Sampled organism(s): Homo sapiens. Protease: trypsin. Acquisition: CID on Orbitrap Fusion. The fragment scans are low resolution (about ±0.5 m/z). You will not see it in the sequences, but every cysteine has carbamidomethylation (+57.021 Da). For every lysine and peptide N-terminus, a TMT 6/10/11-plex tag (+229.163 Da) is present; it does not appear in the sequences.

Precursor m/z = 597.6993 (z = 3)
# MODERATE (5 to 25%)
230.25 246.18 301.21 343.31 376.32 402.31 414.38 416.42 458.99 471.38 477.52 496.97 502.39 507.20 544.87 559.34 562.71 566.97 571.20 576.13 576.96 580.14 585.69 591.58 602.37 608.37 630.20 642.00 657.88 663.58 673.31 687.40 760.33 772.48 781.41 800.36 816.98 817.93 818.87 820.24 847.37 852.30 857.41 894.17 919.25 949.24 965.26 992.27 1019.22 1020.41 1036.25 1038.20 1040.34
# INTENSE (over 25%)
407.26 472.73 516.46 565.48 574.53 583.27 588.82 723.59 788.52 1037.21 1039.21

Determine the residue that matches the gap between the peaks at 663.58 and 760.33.
Delta = 96.75; match: proline (P) (residue mass 97.05).

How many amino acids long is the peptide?
It contains 10 residues.

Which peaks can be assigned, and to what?
376.32 y1 | 477.52 y2 | 663.58 y4 | 760.33 y5 | 847.37 y6 | 416.42 b3++ | 472.73 b4++ | 516.46 b5++ | 608.37 b7++ | 657.88 b8++ | 559.34 y3-NH3

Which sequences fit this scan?
- DKEISPSVTK: secure, 99%

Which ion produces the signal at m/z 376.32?
The identity of the m/z 376.32 peak is y1: the last residue (K), charge 1+.

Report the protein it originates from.
RING1 and YY1-binding protein (RYBP, Q8N488), residues 95 to 104.

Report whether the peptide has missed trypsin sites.
n = 1; after K2.